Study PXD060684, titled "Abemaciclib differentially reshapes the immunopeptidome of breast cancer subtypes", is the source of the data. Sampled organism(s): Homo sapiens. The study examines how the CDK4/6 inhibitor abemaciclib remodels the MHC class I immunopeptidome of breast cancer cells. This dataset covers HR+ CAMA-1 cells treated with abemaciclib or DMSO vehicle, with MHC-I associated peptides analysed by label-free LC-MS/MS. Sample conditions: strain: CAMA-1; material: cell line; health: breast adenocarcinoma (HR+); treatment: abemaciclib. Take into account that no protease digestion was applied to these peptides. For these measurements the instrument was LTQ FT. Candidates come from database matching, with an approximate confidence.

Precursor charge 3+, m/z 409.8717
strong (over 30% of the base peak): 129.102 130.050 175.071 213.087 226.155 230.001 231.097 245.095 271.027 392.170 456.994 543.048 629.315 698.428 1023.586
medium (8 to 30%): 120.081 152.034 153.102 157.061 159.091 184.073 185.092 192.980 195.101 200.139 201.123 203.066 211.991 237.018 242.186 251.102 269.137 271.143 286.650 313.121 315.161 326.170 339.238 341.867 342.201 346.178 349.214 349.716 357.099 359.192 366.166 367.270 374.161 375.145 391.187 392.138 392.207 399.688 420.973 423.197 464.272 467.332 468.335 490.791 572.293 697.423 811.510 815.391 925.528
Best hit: GQNLWGPHRY
Assignment confidence: probable, 90%
Modified residues: none
Precursor mass error: -1.0 ppm
Intensity explained: 8%
Backbone bonds with an ion: 3 of 9
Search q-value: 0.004
Measured neutral mass: 1226.593 Da
Matched peaks:
m/z 572.293: y4
m/z 286.650: y4++
m/z 629.315: y5
m/z 315.161: y5++
m/z 815.391: y6
m/z 399.688: y6-NH3++
m/z 159.091: imm W